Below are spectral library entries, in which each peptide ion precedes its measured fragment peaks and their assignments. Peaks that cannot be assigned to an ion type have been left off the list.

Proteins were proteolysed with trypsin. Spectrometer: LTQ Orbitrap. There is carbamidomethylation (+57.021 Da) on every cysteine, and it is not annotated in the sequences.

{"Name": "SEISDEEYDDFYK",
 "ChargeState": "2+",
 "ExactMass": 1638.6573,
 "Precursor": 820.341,
 "peaks": [[1310.519, 392, "y10+"], [1108.448, 168, "y8+"], [850.354, 210, "y6+"], [572.267, 234, "y4+"], [310.177, 229, "y2+"], [217.082, 1000, "b2+"], [203.066, 120, "internal SD"], [189.088, 619, "a2+"], [147.112, 99, "y1+"]]}
Assignment confidence: almost certain